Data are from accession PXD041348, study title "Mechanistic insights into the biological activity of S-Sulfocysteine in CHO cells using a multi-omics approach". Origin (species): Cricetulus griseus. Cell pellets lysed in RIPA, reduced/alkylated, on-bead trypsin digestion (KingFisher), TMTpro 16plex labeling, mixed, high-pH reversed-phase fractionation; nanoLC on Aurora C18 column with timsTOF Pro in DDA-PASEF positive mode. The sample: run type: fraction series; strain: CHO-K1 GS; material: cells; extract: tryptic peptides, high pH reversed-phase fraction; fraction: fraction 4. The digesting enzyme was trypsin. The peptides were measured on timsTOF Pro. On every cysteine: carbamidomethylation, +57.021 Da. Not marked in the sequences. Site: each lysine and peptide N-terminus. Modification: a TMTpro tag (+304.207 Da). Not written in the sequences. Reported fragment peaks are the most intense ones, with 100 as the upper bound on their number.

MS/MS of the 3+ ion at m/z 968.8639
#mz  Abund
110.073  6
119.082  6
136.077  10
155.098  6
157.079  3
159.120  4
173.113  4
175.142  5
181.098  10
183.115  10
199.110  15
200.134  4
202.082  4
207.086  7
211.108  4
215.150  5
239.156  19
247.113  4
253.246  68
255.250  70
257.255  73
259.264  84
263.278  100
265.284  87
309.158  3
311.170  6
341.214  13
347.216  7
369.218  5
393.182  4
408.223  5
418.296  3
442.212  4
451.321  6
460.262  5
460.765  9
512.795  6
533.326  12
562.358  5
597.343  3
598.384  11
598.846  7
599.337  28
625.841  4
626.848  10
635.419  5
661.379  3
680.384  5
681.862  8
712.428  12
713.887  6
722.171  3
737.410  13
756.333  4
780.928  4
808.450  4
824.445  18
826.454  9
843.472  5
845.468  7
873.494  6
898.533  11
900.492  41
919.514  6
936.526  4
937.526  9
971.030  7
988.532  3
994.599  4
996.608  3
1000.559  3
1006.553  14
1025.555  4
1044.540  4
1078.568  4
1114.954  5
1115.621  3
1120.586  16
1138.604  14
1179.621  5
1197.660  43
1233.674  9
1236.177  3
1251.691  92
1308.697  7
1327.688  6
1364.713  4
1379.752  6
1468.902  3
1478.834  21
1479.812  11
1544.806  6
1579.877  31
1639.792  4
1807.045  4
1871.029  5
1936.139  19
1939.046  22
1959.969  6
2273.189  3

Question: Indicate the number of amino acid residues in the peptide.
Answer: Length: 21 residues.

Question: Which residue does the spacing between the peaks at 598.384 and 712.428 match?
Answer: Measured gap 114.044 versus residue mass 114.043: a match to asparagine (N).

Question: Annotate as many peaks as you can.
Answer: {"y1": 451.321, "y2": 598.384, "y3": 712.428, "y4": 843.472, "y5": 900.492, "y8": 1197.660, "y8^2": 599.337, "y10^2": 713.887, "b1": 418.296, "b2": 533.326, "b3": 680.384, "b4": 737.410, "b5": 824.445, "b6": 937.526, "b8": 1138.604, "b9": 1251.691, "b10": 1379.752, "b11": 1478.834, "b12": 1579.877, "y4-17": 826.454, "y9-17": 1308.697, "b6-18": 919.514, "b7-18": 1006.553, "b8-18": 1120.586, "b9-18": 1233.674}

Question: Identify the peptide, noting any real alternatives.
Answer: LDFGSLSNLQVTQPTVGMNFK
Reliability: 99%

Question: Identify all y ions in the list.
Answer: y1, y2, y3, y4, y5, y8 and y10.

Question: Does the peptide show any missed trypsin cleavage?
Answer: It has none.

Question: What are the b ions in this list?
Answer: b1, b2, b3, b4, b5, b6, b8, b9, b10, b11 and b12.